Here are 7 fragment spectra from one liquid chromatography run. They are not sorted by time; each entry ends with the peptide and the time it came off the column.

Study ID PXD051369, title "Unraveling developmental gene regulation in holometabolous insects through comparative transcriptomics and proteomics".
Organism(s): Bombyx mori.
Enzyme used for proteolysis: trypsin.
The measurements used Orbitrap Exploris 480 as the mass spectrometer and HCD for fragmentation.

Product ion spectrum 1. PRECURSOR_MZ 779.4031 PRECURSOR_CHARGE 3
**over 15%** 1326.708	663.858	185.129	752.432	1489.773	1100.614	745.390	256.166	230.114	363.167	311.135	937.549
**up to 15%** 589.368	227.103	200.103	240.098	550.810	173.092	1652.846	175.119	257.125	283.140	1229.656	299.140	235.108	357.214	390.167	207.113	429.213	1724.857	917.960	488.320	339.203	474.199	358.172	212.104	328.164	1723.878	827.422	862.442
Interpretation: ALATQQAYYPEYK(cam)YTSILR (90%)
Identified fragments: int. AT at 173.092 | y1 at 175.119 | b2 at 185.129 | int. QA at 200.103 | int. AY-28 at 207.113 | int. TQ-18 at 212.104 | int. PE at 227.103 | int. TQ at 230.114 | int. AY at 235.108 | b3 at 256.166 | int. QQ at 257.125 | int. QQA at 328.164 | b4-18 at 339.203 | b4 at 357.214 | int. TQQ at 358.172 | int. QAY at 363.167 | int. YPE at 390.167 | int. ATQQ at 429.213 | y4 at 488.320 | y8(2+) at 550.810 | y5 at 589.368 | y10(2+) at 663.858 | y11(2+) at 745.390 | y6 at 752.432 | y13(2+) at 862.442 | y14-17(2+) at 917.960 | y7 at 937.549 | y8 at 1100.614 | y9 at 1229.656 | y10 at 1326.708 | y11 at 1489.773 | y12 at 1652.846 | y13 at 1723.878
RT (min): 86.5

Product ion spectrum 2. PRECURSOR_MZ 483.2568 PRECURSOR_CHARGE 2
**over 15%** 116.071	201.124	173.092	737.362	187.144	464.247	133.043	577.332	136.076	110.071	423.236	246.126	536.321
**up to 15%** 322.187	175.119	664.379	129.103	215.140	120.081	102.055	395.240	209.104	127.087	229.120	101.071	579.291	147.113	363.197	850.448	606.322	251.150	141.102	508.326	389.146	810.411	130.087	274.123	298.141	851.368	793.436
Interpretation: TLAHLQEGP (99%)
Identified fragments: imm. Q at 101.071 | imm. E at 102.055 | imm. H at 110.071 | y1 at 116.071 | y2 at 173.092 | a2 at 187.144 | b2 at 215.140 | int. LAH at 322.187 | a4 at 395.240 | b4 at 423.236 | a5 at 508.326 | b5 at 536.321 | b6 at 664.379 | b8 at 850.448
RT (min): 49.8

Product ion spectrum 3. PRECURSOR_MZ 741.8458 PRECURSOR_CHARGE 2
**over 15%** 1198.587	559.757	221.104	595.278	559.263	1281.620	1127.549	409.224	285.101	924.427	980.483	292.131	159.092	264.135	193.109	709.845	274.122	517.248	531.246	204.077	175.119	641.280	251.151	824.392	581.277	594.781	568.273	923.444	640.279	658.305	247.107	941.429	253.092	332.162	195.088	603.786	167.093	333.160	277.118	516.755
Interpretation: HM(ox)AFGVNSVDSFR (95%)
Identified fragments: y1 at 175.119 | b2-64 at 221.104 | b2 at 285.101 | y3 at 409.224 | b6-18 at 641.280 | precursor-64(2+) at 709.845 | y7 at 824.392 | b9-18 at 941.429 | y9 at 980.483 | y10 at 1127.549 | y11 at 1198.587 | y12-64 at 1281.620
RT (min): 66.0

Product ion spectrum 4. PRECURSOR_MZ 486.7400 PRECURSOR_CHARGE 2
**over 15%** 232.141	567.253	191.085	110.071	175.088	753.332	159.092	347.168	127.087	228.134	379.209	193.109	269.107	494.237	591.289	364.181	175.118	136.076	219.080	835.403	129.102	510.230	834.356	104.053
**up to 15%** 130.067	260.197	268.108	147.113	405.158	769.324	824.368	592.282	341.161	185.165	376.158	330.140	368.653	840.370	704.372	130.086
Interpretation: HMLPN(deam)GFR (99%)
Identified fragments: imm. M at 104.053 | imm. H at 110.071 | y1 at 175.118 | b2 at 269.107 | b3-18 at 364.181 | y3 at 379.209 | y4 at 494.237 | y5 at 591.289 | y6 at 704.372
RT (min): 52.2

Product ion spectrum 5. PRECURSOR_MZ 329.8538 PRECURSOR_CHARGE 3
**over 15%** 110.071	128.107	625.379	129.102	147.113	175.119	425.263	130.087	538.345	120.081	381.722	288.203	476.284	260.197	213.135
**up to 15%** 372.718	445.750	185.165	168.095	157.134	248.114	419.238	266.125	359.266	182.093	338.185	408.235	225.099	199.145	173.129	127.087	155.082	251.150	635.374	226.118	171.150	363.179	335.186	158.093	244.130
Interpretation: PGAHSLHLR (99%)
Identified fragments: imm. H at 110.071 | a2 at 127.087 | b2 at 155.082 | y1-17 at 158.093 | y1 at 175.119 | b4(2+) at 182.093 | y3(2+) at 213.135 | int. HS at 225.099 | b3 at 226.118 | int. LH at 251.150 | int. GAH at 266.125 | y2 at 288.203 | a4 at 335.186 | int. HSL at 338.185 | b4 at 363.179 | y6-18(2+) at 372.718 | y6(2+) at 381.722 | y3-17 at 408.235 | y3 at 425.263 | y8(2+) at 445.750 | y4 at 538.345 | y5 at 625.379
RT (min): 56.7

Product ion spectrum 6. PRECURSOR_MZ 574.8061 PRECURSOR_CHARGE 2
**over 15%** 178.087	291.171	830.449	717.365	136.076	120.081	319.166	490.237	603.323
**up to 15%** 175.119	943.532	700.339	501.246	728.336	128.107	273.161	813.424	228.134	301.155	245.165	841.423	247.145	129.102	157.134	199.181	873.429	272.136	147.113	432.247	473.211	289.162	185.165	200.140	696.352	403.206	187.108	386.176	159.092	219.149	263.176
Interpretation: (ac)-YLINISNNR (85%)
Identified fragments: imm. Y at 136.076 | y1 at 175.119 | a1 at 178.087 | int. IN-28 at 200.140 | int. IN at 228.134 | y2-17 at 272.136 | y2 at 289.162 | a2 at 291.171 | b2-18 at 301.155 | b2 at 319.166 | y3-17 at 386.176 | y3 at 403.206 | b3 at 432.247 | y4-17 at 473.211 | y4 at 490.237 | y5 at 603.323 | y6-17 at 700.339 | y6 at 717.365 | y7-17 at 813.424 | y7 at 830.449 | y8 at 943.532
RT (min): 94.9

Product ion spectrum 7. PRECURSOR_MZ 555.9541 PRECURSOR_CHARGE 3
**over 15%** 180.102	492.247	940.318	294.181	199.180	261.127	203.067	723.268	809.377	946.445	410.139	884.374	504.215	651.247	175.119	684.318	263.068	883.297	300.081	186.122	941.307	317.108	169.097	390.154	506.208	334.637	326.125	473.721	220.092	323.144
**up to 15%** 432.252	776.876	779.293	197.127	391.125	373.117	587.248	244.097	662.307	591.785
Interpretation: LK(cam)NAHVHFDDKER (90%)
Identified fragments: y1 at 175.119 | y5-17(2+) at 323.144 | y3 at 432.252 | y7(2+) at 473.721 | y9(2+) at 591.785 | y5 at 662.307 | y11(2+) at 684.318 | y12(2+) at 776.876 | y6 at 809.377 | y7 at 946.445
RT (min): 25.1